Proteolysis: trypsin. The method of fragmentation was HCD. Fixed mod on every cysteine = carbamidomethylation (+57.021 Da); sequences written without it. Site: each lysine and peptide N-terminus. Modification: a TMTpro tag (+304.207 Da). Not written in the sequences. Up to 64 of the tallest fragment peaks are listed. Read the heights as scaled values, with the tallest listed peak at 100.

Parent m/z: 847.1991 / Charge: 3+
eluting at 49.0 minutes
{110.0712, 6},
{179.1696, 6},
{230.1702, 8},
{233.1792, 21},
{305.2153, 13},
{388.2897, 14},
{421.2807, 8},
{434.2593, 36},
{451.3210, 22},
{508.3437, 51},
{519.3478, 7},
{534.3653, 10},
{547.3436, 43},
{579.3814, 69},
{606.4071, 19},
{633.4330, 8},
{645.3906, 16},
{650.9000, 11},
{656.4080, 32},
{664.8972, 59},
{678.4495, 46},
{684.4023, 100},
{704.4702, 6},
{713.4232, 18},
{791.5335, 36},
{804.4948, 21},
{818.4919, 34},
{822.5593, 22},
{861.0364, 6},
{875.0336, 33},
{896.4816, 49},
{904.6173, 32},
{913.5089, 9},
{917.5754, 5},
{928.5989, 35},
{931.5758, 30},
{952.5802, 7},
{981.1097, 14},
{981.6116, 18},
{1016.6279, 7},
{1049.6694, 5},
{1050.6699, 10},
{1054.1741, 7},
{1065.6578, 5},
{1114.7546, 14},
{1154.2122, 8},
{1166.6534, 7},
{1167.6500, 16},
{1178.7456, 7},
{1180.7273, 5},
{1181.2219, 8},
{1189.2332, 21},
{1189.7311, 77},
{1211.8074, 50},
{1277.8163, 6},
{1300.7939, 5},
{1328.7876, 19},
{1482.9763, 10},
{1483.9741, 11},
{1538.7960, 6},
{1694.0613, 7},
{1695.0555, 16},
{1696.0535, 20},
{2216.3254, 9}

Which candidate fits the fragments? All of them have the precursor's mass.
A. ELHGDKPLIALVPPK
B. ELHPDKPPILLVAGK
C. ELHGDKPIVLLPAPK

Candidate B. b and y ions matched: 5 for A, 23 for B and 5 for C.

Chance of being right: 99%
Peak assignments: {"451.32": "y1", "508.34": "y2", "579.38": "y3", "678.45": "y4", "791.53": "y5", "904.62": "y6", "1114.75": "y8", "1211.81": "y9", "606.41": "y9^2", "822.56": "y10^2", "928.60": "y12^2", "434.26": "b1", "547.34": "b2", "684.40": "b3", "896.48": "b5", "1328.79": "b6", "664.90": "b6^2", "713.42": "b7^2", "818.49": "b9^2", "875.03": "b10^2", "931.58": "b11^2", "981.11": "b12^2", "1016.63": "b13^2", "519.35": "a2", "656.41": "a3", "1300.79": "a6", "421.28": "internal-PPIL", "534.37": "internal-PPILL", "633.43": "internal-PPILLV", "645.39": "internal-PDK", "952.58": "internal-PDKPPI", "110.07": "Imm-H", "305.22": "cleaved tag", "981.61": "b12^2 isotope"}